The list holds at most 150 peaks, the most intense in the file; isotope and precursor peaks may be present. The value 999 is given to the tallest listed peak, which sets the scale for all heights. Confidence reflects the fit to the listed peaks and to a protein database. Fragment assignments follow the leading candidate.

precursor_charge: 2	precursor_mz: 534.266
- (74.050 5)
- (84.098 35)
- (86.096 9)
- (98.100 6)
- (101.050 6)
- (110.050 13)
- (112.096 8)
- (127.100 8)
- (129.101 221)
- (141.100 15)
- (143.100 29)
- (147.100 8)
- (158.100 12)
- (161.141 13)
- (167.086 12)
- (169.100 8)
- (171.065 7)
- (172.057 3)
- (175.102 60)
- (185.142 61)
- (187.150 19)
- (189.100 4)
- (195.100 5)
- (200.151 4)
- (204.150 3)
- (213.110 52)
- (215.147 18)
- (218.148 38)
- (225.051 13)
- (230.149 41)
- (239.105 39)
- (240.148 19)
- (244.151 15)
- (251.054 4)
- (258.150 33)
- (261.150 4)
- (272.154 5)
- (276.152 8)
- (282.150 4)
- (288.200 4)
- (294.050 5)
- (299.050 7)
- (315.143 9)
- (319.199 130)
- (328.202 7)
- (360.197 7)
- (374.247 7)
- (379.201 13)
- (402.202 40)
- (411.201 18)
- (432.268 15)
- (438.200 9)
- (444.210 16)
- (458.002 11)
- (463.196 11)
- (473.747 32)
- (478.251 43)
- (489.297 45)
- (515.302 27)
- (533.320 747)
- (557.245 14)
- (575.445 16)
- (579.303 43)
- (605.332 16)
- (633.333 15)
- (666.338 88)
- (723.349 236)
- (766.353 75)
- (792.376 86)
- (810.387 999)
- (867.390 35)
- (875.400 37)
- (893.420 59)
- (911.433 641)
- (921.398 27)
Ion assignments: y4 at 478.251; y5 +T at 579.303; y6 +S at 666.338; y7 +G at 723.349; y8 +S at 810.387; y9 +T at 911.433; b2 +[+57.0215]-VT at 258.150; b4 +SG at 402.202; b8 at 792.376; b9 +T at 893.420; b9-H2O at 875.400; a1 at 129.101; a2 at 230.149
Leading candidate: [+57.0215]-VTSGSTTTTR (confidence 90%)
Chemical formula: C41H74N14O19
Calculated monoisotopic mass: 1066.5255 Da
Share of listed intensity explained: 58%
Bonds covered: 8 of 9
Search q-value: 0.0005
Protein: Fibrinogen alpha chain (FGA, P02671)
Residues: 449-458
Observed mass: 1066.517 Da

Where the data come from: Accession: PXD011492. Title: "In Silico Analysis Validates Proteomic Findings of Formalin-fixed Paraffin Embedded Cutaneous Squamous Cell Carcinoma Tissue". This one is from Homo sapiens. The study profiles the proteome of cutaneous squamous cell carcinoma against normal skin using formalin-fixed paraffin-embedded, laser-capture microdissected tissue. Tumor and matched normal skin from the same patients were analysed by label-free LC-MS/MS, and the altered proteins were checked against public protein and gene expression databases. Recorded for this sample: material: skin tissue, formalin-fixed paraffin-embedded, laser-capture microdissected; clinical group: cutaneous squamous cell carcinoma tumor. Peptides were generated by digestion with trypsin. The spectra were recorded on LTQ Orbitrap.